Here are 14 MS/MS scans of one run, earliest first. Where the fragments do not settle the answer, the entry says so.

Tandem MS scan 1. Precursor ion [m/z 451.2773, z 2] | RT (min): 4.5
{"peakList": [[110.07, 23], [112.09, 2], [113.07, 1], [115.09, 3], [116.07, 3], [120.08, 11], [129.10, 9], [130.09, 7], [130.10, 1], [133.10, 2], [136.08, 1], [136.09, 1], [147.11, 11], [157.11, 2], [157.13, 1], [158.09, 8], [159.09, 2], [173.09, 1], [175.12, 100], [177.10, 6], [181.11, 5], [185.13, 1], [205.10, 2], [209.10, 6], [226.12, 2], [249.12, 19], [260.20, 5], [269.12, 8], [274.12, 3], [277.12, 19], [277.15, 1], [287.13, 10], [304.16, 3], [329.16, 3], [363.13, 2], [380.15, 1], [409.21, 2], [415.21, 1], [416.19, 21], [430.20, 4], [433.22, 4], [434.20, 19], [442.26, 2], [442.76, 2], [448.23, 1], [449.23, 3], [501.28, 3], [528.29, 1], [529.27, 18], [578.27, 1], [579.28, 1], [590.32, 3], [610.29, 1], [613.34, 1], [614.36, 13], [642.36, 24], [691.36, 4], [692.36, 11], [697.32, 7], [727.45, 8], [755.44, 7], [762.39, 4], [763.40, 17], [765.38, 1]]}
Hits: unidentified

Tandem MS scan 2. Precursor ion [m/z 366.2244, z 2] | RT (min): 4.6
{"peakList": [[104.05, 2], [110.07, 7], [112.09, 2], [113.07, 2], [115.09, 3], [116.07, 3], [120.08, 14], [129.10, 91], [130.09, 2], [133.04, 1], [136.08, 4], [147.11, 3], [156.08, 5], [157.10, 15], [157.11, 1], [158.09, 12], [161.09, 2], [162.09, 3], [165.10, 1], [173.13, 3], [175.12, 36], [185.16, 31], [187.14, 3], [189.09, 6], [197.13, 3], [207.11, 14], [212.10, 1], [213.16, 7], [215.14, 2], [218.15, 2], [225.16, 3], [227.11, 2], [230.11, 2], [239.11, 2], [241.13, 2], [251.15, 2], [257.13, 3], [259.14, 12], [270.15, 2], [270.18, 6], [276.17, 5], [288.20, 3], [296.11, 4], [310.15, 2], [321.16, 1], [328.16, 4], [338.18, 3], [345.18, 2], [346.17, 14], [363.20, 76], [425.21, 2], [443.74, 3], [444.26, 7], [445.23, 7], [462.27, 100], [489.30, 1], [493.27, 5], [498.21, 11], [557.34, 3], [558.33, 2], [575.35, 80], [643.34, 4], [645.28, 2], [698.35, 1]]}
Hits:
1. GVIVSTR	moderate
Ions assigned: 112.09 -> immonium R-NH3 | 129.10 -> a2+ | 157.10 -> b2+ | 157.11 -> y1-H2O+ | 158.09 -> y1-NH3+ | 161.09 -> internal ST-CO | 175.12 -> y1+ | 185.16 -> internal VI-CO | 189.09 -> internal ST | 213.16 -> internal VI | 259.14 -> y2-NH3+ | 270.18 -> b3+ | 276.17 -> y2+ | 345.18 -> y3-H2O+ | 346.17 -> y3-NH3+ | 363.20 -> y3+ | 444.26 -> y4-H2O+ | 462.27 -> y4+ | 558.33 -> y5-NH3+ | 575.35 -> y5+

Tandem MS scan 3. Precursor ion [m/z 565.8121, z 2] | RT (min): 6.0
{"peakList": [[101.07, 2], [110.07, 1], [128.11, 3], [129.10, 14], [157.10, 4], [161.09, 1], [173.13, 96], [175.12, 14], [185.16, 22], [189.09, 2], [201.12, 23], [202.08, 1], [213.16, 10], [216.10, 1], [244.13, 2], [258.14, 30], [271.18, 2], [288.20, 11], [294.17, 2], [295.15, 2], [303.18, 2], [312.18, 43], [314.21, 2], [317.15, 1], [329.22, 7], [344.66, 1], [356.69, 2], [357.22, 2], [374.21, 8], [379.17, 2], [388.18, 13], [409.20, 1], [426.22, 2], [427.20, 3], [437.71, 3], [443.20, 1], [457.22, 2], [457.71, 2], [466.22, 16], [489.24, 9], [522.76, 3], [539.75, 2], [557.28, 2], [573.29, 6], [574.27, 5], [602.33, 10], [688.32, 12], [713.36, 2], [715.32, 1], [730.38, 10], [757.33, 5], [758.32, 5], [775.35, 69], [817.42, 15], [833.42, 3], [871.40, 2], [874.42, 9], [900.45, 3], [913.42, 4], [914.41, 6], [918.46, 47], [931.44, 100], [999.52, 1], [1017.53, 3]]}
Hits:
1. ISSLLQDAQR	low
2. ISLSLQDAQR	very low
Ions assigned under the best match: 101.07 -> immonium Q | 173.13 -> a2+ | 175.12 -> y1+ | 201.12 -> b2+ | 303.18 -> y2+ | 314.21 -> internal SLL | 356.69 -> y6-H2O++ | 374.21 -> y3+ | 489.24 -> y4+ | 713.36 -> y6-NH3+ | 730.38 -> y6+ | 999.52 -> y9-H2O+ | 1017.53 -> y9+

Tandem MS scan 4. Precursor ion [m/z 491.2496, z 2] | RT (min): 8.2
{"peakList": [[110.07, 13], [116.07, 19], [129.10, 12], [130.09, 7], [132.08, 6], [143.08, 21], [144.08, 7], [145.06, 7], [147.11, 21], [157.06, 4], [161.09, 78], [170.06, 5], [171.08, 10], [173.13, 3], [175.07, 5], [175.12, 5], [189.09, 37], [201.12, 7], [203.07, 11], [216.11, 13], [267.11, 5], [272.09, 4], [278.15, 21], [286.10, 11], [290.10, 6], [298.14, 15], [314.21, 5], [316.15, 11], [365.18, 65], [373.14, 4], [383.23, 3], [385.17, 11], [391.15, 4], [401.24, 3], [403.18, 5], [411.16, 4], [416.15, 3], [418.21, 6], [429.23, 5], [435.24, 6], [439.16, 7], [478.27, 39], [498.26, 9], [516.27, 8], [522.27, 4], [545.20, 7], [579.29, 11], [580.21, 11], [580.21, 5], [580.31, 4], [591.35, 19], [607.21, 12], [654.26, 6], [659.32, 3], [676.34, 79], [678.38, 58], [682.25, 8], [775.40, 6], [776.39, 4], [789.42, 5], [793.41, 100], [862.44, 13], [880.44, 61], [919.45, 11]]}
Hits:
1. TSDSLLSMK	very high
Ions assigned: 129.10 -> y1-H2O+ | 130.09 -> y1-NH3+ | 147.11 -> y1+ | 161.09 -> a2+ | 171.08 -> b2-H2O+ | 173.13 -> internal SL-CO | 175.07 -> internal SD-CO | 189.09 -> b2+ | 201.12 -> internal SL | 203.07 -> internal SD | 272.09 -> internal SDS-H2O | 278.15 -> y2+ | 286.10 -> b3-H2O+ | 290.10 -> internal SDS | 298.14 -> internal DSL-H2O | 314.21 -> internal SLL | 316.15 -> internal DSL | 365.18 -> y3+ | 373.14 -> b4-H2O+ | 391.15 -> b4+ | 401.24 -> internal SLLS | 403.18 -> internal SDSL | 429.23 -> internal DSLL | 478.27 -> y4+ | 591.35 -> y5+ | 678.38 -> y6+ | 775.40 -> y7-H2O+ | 793.41 -> y7+ | 862.44 -> y8-H2O+ | 880.44 -> y8+

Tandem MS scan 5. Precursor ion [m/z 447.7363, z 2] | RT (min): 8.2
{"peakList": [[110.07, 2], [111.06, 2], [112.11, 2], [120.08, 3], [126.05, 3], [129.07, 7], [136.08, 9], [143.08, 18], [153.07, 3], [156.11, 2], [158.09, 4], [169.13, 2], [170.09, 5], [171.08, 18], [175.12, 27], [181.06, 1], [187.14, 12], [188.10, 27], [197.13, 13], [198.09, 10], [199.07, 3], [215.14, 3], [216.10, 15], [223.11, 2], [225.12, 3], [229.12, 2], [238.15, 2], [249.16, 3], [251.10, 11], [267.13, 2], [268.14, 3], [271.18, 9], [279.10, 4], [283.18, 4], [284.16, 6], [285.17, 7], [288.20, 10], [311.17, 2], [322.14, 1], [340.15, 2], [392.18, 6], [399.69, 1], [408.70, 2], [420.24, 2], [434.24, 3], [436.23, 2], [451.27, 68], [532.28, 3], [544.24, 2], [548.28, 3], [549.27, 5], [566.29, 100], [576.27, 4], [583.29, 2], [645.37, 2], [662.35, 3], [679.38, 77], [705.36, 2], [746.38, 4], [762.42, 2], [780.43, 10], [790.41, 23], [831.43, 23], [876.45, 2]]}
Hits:
1. NTLDYLR	very high
Ions assigned: 136.08 -> immonium Y | 158.09 -> y1-NH3+ | 175.12 -> y1+ | 187.14 -> internal TL-CO | 188.10 -> a2+ | 197.13 -> internal TL-H2O | 198.09 -> b2-H2O+ | 199.07 -> b2-NH3+ | 215.14 -> internal TL | 216.10 -> b2+ | 229.12 -> internal LD | 251.10 -> internal DY-CO | 271.18 -> y2-NH3+ | 279.10 -> internal DY | 288.20 -> y2+ | 311.17 -> b3-H2O+ | 392.18 -> internal LDY | 434.24 -> y3-NH3+ | 451.27 -> y3+ | 548.28 -> y4-H2O+ | 549.27 -> y4-NH3+ | 566.29 -> y4+ | 662.35 -> y5-NH3+ | 679.38 -> y5+ | 762.42 -> y6-H2O+ | 780.43 -> y6+

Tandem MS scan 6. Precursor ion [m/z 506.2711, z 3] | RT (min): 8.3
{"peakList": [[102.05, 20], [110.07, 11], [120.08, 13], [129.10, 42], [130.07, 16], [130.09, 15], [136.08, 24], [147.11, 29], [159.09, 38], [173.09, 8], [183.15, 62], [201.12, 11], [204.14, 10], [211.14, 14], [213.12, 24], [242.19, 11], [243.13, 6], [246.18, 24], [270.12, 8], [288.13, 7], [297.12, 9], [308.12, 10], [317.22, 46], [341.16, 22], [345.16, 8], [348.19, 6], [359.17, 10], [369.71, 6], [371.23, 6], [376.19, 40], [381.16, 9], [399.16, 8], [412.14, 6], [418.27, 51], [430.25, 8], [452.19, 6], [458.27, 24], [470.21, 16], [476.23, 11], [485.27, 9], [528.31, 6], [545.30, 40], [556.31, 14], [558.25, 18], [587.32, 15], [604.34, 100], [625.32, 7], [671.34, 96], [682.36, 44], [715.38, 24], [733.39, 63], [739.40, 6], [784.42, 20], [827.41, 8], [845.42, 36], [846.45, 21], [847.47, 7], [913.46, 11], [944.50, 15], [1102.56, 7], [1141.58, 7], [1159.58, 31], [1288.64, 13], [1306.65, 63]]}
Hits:
1. LKENADLEWTAVK	very high
Ions assigned: 102.05 -> immonium E | 129.10 -> y1-H2O+ | 130.09 -> y1-NH3+ | 147.11 -> y1+ | 159.09 -> immonium W | 173.09 -> internal TA | 201.12 -> y4-NH3++ | 242.19 -> b2+ | 243.13 -> internal LE | 246.18 -> y2+ | 288.13 -> internal WT | 317.22 -> y3+ | 341.16 -> internal WTA-H2O | 359.17 -> internal WTA | 371.23 -> b3+ | 418.27 -> y4+ | 485.27 -> b4+ | 528.31 -> a5+ | 556.31 -> b5+ | 587.32 -> y5-NH3+ | 604.34 -> y5+ | 671.34 -> b6+ | 715.38 -> y6-H2O+ | 733.39 -> y6+ | 784.42 -> b7+ | 913.46 -> b8+

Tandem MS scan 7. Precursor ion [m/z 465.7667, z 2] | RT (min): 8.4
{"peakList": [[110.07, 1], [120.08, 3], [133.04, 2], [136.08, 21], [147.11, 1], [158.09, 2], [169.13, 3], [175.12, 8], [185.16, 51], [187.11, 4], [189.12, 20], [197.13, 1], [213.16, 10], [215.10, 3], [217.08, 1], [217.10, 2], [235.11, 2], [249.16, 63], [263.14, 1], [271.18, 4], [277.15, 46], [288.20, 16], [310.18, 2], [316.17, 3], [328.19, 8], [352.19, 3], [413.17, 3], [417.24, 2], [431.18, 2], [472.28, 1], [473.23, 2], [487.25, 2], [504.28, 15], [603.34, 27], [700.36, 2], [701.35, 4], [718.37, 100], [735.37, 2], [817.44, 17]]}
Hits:
1. VLDQLSAGK	low
Ions assigned: 147.11 -> y1+ | 185.16 -> a2+ | 187.11 -> y2-NH3+ | 213.16 -> b2+ | 310.18 -> b3-H2O+ | 328.19 -> b3+ | 603.34 -> y6+ | 700.36 -> y7-H2O+ | 701.35 -> y7-NH3+ | 718.37 -> y7+

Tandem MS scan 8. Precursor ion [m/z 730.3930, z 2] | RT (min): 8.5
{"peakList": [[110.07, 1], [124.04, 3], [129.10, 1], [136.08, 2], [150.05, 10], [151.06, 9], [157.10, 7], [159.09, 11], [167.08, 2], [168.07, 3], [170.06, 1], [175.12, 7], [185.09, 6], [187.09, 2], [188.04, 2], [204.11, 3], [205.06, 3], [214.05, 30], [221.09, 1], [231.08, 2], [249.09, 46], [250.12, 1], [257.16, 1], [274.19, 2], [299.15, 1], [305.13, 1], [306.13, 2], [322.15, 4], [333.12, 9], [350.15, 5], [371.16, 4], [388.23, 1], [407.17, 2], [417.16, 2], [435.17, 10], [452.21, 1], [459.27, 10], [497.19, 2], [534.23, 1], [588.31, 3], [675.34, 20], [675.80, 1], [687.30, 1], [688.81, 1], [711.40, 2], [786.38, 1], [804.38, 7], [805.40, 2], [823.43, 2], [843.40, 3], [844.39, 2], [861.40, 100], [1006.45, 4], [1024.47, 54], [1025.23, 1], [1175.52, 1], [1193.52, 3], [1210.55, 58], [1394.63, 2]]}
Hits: no confident match

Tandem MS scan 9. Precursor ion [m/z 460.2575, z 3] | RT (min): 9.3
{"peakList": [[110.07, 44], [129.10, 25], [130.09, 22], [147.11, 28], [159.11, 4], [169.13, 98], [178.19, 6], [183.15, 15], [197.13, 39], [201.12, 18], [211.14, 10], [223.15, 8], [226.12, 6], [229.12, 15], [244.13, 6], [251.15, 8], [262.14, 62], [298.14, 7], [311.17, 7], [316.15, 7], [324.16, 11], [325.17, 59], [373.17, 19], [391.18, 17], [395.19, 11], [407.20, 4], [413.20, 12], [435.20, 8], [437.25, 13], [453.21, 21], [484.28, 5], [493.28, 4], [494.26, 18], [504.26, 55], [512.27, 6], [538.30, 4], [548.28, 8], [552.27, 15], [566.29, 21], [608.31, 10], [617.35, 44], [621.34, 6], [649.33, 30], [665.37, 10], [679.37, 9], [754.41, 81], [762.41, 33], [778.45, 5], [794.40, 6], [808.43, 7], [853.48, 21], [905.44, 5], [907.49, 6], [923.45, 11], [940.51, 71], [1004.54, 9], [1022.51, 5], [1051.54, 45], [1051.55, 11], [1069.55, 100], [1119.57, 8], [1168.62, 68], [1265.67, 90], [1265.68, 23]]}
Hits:
1. LPVESVHILEDK	very high
Ions assigned: 110.07 -> immonium H | 129.10 -> y1-H2O+ | 130.09 -> y1-NH3+ | 147.11 -> y1+ | 169.13 -> internal PV-CO | 183.15 -> a2+ | 197.13 -> internal PV | 201.12 -> internal VE-CO | 211.14 -> b2+ | 223.15 -> internal HI-CO | 229.12 -> internal VE | 244.13 -> y2-H2O+ | 251.15 -> internal HI | 262.14 -> y2+ | 298.14 -> internal VES-H2O | 316.15 -> internal VES | 324.16 -> internal SVH | 373.17 -> y3-H2O+ | 391.18 -> y3+ | 413.20 -> internal PVES | 437.25 -> internal SVHI | 453.21 -> internal ESVH | 493.28 -> internal HILE | 504.26 -> y4+ | 512.27 -> internal PVESV | 617.35 -> y5+ | 649.33 -> internal PVESVH | 754.41 -> y6+ | 762.41 -> b7+ | 853.48 -> y7+ | 940.51 -> y8+ | 1051.54 -> y9-H2O+ | 1069.55 -> y9+ | 1168.62 -> y10+ | 1265.67 -> y11+

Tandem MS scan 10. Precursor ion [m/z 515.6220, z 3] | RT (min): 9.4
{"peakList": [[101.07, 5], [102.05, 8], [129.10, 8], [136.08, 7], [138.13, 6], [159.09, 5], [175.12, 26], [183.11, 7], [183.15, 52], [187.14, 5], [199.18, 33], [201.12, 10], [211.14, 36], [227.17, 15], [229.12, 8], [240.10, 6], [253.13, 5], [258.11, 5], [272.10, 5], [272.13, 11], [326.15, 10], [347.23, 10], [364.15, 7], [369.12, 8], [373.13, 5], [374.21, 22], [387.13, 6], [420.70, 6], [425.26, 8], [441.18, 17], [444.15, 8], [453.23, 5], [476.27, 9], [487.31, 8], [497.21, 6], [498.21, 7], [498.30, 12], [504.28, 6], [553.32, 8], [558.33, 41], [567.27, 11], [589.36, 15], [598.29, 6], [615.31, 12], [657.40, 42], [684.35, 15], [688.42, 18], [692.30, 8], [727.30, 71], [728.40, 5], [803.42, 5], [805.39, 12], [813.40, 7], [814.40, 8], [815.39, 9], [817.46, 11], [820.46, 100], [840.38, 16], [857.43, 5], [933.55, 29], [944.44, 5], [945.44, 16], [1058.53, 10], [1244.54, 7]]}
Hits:
1. KTQEQLEVLESLK	high
Ions assigned: 101.07 -> immonium Q | 102.05 -> immonium E | 129.10 -> y1-H2O+ | 347.23 -> y3+ | 476.27 -> y4+ | 589.36 -> y5+ | 598.29 -> b5-NH3+ | 615.31 -> b5+ | 688.42 -> y6+ | 728.40 -> b6+ | 817.46 -> y7+ | 857.43 -> b7+

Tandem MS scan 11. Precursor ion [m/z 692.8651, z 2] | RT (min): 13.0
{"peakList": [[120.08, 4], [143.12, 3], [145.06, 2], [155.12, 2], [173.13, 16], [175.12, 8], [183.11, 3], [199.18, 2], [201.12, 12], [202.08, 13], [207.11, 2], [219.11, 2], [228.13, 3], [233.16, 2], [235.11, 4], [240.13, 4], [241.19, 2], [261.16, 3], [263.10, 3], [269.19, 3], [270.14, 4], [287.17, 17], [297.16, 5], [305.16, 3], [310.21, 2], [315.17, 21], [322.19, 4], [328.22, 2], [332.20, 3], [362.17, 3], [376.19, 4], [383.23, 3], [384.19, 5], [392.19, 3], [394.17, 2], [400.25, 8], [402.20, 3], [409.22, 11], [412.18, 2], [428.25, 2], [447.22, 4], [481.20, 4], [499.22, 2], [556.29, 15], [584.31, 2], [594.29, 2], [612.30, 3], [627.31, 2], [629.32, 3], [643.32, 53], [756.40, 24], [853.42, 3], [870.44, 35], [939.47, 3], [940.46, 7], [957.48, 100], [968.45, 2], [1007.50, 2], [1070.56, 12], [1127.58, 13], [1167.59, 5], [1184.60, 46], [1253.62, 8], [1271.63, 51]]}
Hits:
1. ISGGLSNLSFSFR	very high
Ions assigned: 120.08 -> immonium F | 145.06 -> internal SG | 173.13 -> a2+ | 175.12 -> y1+ | 183.11 -> b2-H2O+ | 201.12 -> b2+ | 202.08 -> internal SN | 207.11 -> internal SF-CO | 228.13 -> internal NL | 235.11 -> internal SF | 240.13 -> b3-H2O+ | 287.17 -> a4+ | 297.16 -> b4-H2O+ | 305.16 -> y2-NH3+ | 315.17 -> b4+ | 322.19 -> y2+ | 392.19 -> y3-NH3+ | 400.25 -> a5+ | 402.20 -> internal SNLS | 409.22 -> y3+ | 428.25 -> b5+ | 556.29 -> y4+ | 612.30 -> b7-NH3+ | 627.31 -> y12-H2O++ | 629.32 -> b7+ | 643.32 -> y5+ | 756.40 -> y6+ | 853.42 -> y7-NH3+ | 870.44 -> y7+ | 939.47 -> y8-H2O+ | 940.46 -> y8-NH3+ | 957.48 -> y8+ | 1070.56 -> y9+ | 1127.58 -> y10+ | 1167.59 -> y11-NH3+ | 1184.60 -> y11+ | 1253.62 -> y12-H2O+ | 1271.63 -> y12+

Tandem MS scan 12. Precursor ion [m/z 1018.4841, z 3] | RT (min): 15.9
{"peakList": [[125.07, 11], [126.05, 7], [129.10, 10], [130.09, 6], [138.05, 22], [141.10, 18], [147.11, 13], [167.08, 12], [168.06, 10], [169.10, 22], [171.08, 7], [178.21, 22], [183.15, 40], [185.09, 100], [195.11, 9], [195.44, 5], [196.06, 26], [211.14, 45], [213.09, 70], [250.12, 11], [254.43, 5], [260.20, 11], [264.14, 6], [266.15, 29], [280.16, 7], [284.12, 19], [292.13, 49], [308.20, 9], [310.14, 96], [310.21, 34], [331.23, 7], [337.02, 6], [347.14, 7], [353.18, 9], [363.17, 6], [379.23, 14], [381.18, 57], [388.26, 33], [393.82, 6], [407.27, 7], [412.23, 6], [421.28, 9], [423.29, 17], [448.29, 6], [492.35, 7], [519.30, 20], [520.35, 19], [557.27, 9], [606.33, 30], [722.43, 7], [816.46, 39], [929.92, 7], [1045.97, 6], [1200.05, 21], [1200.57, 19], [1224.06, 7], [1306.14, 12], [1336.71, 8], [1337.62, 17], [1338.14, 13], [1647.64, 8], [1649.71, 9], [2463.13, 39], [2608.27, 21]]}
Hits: unassigned

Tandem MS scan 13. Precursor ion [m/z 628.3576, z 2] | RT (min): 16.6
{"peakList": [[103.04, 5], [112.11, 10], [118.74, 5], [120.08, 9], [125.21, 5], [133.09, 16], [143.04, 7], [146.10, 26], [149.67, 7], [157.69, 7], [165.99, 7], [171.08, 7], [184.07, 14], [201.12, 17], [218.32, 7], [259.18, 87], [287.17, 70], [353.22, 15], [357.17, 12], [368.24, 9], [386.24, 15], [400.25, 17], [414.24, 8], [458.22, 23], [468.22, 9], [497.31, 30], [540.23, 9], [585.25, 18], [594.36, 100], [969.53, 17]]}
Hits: unknown

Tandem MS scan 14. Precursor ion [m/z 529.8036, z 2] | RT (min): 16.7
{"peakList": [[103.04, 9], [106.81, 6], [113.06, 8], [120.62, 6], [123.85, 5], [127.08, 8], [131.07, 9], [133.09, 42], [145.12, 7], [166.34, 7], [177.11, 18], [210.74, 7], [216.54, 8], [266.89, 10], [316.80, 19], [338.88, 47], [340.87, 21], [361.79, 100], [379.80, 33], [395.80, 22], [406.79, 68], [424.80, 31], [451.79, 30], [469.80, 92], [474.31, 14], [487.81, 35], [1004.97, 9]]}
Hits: not identified

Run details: Protein cleavage by trypsin. The measurements were made on Orbitrap Fusion Lumos.